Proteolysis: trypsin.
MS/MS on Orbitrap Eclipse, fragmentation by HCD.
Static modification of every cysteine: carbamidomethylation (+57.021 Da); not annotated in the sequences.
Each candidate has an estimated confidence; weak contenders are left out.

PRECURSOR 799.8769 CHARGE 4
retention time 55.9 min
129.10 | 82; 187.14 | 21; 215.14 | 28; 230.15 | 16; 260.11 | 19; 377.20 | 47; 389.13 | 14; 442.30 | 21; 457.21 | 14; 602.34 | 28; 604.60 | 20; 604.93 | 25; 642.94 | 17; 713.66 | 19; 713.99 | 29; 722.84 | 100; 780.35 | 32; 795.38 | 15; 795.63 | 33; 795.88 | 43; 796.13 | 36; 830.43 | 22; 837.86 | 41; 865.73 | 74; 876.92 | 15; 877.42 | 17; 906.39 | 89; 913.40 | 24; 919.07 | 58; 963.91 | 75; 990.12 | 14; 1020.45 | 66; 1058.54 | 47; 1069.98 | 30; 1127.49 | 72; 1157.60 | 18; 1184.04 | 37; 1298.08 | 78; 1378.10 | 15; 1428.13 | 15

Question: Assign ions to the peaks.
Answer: 377.20 -> y3, 722.84 -> y12++, 780.35 -> y13++, 837.86 -> y14++, 906.39 -> y15++, 604.60 -> y15+++, 963.91 -> y16++, 642.94 -> y16+++, 1020.45 -> y17++, 1069.98 -> y18++, 713.66 -> y18+++, 1127.49 -> y19++, 1184.04 -> y20++, 1298.08 -> y22++, 865.73 -> y22+++, 1378.10 -> y23++, 919.07 -> y23+++, 230.15 -> b2, 442.30 -> b4, 602.34 -> b5, 830.43 -> b7, 1058.54 -> b9, 1157.60 -> b10, 876.92 -> b15++, 795.38 -> p-H2O++++, 795.63 -> p-NH3++++, 187.14 -> internal TI-CO, 215.14 -> internal TI, 260.11 -> internal VC, 389.13 -> internal CPM, 457.21 -> internal PMID, 604.93 -> y15+++ isotope, 713.99 -> y18+++ isotope, 795.88 -> p-NH3++++ isotope, 796.13 -> p-NH3++++ 2nd isotope, 877.42 -> b15++ isotope

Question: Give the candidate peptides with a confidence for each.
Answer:
  KTIVCPMIDVIDHDDFRYETQAGDAMR (99%)

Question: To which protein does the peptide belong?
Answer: Polypeptide N-acetylgalactosaminyltransferase 10 (GALNT10, Q86SR1), residues 259 to 285.

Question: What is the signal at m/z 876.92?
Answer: m/z 876.92 is assigned as b15++, that is, the first 15 residues (KTIVCPMIDVIDHDD), charge 2+.